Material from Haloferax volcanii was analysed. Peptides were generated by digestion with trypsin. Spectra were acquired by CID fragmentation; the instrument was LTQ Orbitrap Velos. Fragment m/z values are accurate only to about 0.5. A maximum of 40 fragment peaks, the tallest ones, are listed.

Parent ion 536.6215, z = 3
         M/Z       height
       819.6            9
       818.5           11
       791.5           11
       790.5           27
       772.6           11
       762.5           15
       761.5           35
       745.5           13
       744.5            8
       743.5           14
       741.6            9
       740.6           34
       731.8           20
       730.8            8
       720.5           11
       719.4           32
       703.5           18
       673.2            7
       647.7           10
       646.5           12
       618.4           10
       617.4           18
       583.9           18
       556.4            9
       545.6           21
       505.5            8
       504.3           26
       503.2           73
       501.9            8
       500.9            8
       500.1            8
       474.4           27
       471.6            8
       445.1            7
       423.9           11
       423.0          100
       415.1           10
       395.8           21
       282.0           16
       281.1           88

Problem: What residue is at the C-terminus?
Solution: It is arginine (R).

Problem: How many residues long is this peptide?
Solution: Its length is 15 residues.

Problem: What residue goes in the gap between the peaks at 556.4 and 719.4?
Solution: The spacing comes out at 163.0. That corresponds to tyrosine (Y), residue mass 163.1.

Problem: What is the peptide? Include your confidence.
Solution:
1) KGQELYVSGTAGKNR 99%

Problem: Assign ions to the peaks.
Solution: 395.8 = y8++, 474.4 = y4+, 545.6 = y5+, 556.4 = b5+, 646.5 = y6+, 703.5 = y7+, 719.4 = b6+, 720.5 = b6+ 13C, 740.6 = y14++, 790.5 = y8+, 791.5 = y8+ 13C, 818.5 = b7+

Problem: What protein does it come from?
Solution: Elongation factor 2 (fusA, A0A558GC71), residues 319 to 333 (other genes whose proteins hold it: 1).

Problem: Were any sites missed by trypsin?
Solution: 2, located after K1 and K13.

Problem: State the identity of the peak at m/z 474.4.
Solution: The ion at m/z 474.4 is y4+, corresponding to the last 4 residues (GKNR), charge 1+.

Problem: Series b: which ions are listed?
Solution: b5, b6 and b7.